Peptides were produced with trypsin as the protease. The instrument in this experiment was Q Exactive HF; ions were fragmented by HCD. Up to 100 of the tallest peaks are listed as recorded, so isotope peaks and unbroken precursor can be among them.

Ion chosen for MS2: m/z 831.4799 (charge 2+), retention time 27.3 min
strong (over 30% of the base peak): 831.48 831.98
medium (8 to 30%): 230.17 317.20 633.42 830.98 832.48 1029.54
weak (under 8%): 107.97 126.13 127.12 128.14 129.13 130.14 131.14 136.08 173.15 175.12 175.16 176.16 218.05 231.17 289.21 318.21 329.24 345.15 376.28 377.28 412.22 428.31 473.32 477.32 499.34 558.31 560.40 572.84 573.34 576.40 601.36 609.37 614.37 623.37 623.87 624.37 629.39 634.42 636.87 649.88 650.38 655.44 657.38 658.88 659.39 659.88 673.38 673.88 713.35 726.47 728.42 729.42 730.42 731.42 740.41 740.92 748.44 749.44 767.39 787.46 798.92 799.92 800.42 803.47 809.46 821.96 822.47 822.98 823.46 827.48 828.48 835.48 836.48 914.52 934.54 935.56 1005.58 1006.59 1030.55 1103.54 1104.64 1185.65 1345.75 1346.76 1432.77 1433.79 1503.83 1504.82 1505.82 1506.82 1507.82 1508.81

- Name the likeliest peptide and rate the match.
    [TMT6plex]-SPGSVAVSN[Deamidated]GVTK[TMT6plex], probability 0.99

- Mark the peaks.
  126.13 [reporter], 127.12 [reporter], 128.14 [reporter], 129.13 [reporter], 130.14 [reporter], 131.14 [reporter], 230.17 [tag ion], 231.17 [tag ion 13C], 289.21 [a1+], 317.20 [b1+], 318.21 [b1+ 13C], 376.28 [y1+], 377.28 [y1+ 13C], 412.22 [internal PGSVA], 477.32 [y2+], 558.31 [b4+], 576.40 [y3+], 629.39 [a5+], 633.42 [y4+], 634.42 [y4+ 13C], 657.38 [b5+], 673.38 [y12++], 673.88 [y12++ 13C], 728.42 [b6+], 729.42 [b6+ 13C], 730.42 [y5-H2O+], 731.42 [y5-NH3+], 748.44 [y5+], 749.44 [y5+ 13C], 822.47 [prec-H2O++], 822.98 [prec-H2O++ 13C], 827.48 [b7+], 828.48 [b7+ 13C], 831.48 [prec++], 831.98 [prec++ 13C], 832.48 [prec++ 13C2], 835.48 [y6+], 836.48 [y6+ 13C], 914.52 [b8+], 934.54 [y7+], 1005.58 [y8+], 1006.59 [y8+ 13C], 1029.54 [b9+], 1030.55 [b9+ 13C], 1104.64 [y9+], 1185.65 [b11+], 1345.75 [y12+], 1346.76 [y12+ 13C]

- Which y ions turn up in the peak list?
  y1, y2, y3, y4, y5, y6, y7, y8, y9 and y12.